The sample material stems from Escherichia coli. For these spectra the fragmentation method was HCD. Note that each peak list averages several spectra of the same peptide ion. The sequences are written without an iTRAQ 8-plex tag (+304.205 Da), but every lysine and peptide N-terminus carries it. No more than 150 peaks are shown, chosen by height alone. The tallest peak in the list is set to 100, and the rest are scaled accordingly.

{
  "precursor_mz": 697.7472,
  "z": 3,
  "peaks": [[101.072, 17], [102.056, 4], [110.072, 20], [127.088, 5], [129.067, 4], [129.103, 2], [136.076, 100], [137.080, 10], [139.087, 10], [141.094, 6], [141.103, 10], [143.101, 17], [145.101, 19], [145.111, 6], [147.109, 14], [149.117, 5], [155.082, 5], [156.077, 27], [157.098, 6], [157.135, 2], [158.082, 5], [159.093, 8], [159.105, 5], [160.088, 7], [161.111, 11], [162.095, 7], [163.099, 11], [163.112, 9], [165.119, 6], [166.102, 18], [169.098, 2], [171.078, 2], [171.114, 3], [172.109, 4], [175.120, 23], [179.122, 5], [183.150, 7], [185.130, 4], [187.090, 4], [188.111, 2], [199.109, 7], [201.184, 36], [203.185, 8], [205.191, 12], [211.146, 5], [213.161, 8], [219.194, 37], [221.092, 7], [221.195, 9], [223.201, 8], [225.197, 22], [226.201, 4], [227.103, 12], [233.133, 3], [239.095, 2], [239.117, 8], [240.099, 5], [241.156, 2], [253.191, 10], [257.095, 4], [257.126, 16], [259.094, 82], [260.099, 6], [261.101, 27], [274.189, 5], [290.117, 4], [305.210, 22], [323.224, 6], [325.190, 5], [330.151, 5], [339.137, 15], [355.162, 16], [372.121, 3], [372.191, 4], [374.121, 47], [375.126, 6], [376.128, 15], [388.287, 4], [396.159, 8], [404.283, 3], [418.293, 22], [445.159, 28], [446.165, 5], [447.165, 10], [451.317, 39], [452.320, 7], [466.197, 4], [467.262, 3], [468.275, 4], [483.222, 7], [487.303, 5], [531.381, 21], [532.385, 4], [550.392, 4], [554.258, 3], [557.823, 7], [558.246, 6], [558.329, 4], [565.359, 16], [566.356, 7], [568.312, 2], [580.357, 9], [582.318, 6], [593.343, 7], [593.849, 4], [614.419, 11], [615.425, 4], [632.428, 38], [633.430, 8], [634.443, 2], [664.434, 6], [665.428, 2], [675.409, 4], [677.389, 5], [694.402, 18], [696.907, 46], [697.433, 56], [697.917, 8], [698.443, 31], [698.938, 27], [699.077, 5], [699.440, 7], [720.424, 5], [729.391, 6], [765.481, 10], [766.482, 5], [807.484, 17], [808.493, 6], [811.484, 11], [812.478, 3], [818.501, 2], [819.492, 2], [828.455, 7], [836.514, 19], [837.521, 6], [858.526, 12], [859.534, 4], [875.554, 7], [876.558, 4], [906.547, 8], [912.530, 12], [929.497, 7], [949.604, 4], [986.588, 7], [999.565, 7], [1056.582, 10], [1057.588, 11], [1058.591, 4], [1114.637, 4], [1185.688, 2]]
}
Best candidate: LLTPEQQAVLNEK (99%)
Modified residues: only the fixed ones
Monoisotopic mass: 2090.2197 Da
Share of listed intensity explained: 18%
Backbone bonds with an ion: 11 of 12
Protein match: Periplasmic protein CpxP (cpxP, P0AE85)
Order taken from the database: P4-E5
Fragment ions: 101.072 (Q immonium) | 102.056 (E immonium) | 305.210 (intact tag) | 418.293 (b1) | 451.317 (y1) | 452.320 (y1+i) | 531.381 (b2) | 532.385 (b2+i) | 580.357 (y2) | 614.419 (b3-H2O) | 615.425 (b3-H2O+i) | 632.428 (b3) | 633.430 (b3+i) | 634.443 (b3+2i) | 694.402 (y3) | 807.484 (y4) | 808.493 (y4+i) | 828.455 (y12-H2O^2) | 858.526 (b5) | 859.534 (b5+i) | 906.547 (y5) | 986.588 (b6) | 1114.637 (b7) | 1185.688 (b8)